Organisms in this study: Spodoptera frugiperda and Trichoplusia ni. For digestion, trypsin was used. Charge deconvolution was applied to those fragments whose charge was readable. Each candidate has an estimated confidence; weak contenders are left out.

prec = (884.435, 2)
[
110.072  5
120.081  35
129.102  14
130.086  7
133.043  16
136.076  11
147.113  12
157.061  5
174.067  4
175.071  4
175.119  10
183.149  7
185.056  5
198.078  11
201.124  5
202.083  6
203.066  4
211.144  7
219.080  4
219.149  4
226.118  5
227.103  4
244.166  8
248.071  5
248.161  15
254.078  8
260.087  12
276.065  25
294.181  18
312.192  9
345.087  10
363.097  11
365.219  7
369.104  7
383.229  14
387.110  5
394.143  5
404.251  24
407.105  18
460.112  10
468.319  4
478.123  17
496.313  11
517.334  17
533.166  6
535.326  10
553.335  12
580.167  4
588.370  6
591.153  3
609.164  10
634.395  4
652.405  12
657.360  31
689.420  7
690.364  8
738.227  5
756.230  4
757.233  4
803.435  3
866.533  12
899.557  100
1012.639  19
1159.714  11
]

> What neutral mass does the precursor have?
First m/z − 1.00728, then × 2: 1766.855 Da.

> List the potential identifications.
N(deam)SC(cam)DMFIPLTALGVTK
How sure: 99%
Other contenders: none close

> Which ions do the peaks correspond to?
imm F 120.081, y1-H2O 129.102, y1-NH3 130.086, imm C(cam) 133.043, y1 147.113, a2 175.071, IP-CO internal 183.149, b2-H2O 185.056, VT internal 201.124, b2 203.066, IP internal 211.144, SC(cam) internal 248.071, y2 248.161, C(cam)D internal 276.065, PLT-H2O internal 294.181, PLT internal 312.192, b3-H2O 345.087, b3 363.097, PLTA internal 383.229, DMF internal 394.143, y4 404.251, C(cam)DM internal 407.105, b4-H2O 460.112, b4 478.123, PLTAL internal 496.313, y5 517.334, PLTALG internal 553.335, y6 588.370, b5-H2O 591.153, b5 609.164, y7 689.420, b6-H2O 738.227, b6 756.230, y9 899.557, y10 1012.639, y11 1159.714

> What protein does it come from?
Peroxisomal membrane protein 11B (LOC118266012, A0A9R0CZS3, Spodoptera frugiperda), residues 191 to 206; the same sequence is also encoded elsewhere (other genes: 1).

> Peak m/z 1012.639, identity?
The peak at m/z 1012.639 comes from y10, that is, the last 10 residues (IPLTALGVTK), charge 1+.